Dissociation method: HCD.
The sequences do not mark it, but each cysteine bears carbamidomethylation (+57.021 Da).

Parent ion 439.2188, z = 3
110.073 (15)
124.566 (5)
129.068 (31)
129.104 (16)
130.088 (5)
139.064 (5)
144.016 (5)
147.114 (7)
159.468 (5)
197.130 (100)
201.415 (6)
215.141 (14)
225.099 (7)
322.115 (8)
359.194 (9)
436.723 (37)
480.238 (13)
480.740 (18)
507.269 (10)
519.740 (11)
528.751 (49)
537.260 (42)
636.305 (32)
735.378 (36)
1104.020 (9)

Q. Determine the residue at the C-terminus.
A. K (lysine).

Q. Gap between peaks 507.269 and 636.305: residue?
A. The difference is 129.036, which corresponds to glutamate (E), residue mass 129.043.

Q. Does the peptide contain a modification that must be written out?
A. No, none to report.

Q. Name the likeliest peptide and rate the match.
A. EINSHVEMQTK, 99%

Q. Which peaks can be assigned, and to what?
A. {"y9-NH3^2": 528.751, "y9^2": 537.260, "y7^2": 436.723, "y6": 735.378, "y5": 636.305, "y1-H2O": 129.104, "immonium H": 110.073, "a2": 215.141, "y8^2": 480.238, "y4": 507.269, "y3-NH3": 359.194, "SH internal": 225.099, "y1": 147.114, "y1-NH3": 130.088}

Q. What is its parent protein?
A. Thyroxine-binding globulin (SERPINA7, P05543), residues 172 to 182.

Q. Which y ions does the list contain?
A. y1, y4, y5, y6, y7, y8 and y9.